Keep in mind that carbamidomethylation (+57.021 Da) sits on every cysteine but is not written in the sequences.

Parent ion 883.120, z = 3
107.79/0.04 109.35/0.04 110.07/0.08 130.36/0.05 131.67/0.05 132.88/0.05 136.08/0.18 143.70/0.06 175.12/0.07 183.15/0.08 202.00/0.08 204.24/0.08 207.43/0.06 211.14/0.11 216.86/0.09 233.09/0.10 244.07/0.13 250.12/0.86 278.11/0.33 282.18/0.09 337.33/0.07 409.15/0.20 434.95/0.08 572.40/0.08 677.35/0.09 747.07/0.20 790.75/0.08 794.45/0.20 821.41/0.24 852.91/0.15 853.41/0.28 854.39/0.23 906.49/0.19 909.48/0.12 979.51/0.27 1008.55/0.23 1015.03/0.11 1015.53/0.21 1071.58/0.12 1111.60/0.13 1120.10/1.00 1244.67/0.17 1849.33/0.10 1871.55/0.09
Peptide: NYMPLAFSQHTIHVVDKYGLGTR
Estimated confidence: 0.90
Modifications: none | Theoretical neutral mass: 2646.3377 Da | Share of listed intensity explained: 67% | Backbone bonds with an ion: 10 of 22 | Taxon: Homo sapiens
Ion assignments:
| m/z | ion |
|---|---|
| 175.12 | y1 |
| 794.45 | y7 |
| 909.48 | y8 |
| 1008.55 | y9 |
| 1244.67 | y11 |
| 979.51 | y17++ |
| 1015.03 | y18++ |
| 1071.58 | y19++ |
| 1120.10 | y20++ |
| 747.07 | y20+++ |
| 790.75 | y21+++ |
| 278.11 | b2 |
| 409.15 | b3 |
| 1111.60 | y20-NH3++ |
| 250.12 | a2 |
| 183.15 | internal-PL-CO |
| 211.14 | internal-PL |
| 282.18 | internal-PLA |
| 110.07 | Imm-H |
| 136.08 | Imm-Y |
| 1015.53 | y18++ isotope |

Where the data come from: Species sampled: Homo sapiens. Sample conditions: run type: fraction series; material: purified dynactin complex from brain; treatment: BS3 crosslinking; dose: 1.5 mM BS3; time: 2 hours crosslinking at 4 °C; extract: peptide size exclusion crosslink enrichment; fraction: SEC fraction 10. Cleavage enzyme: trypsin. MS instrument: Orbitrap Fusion Lumos.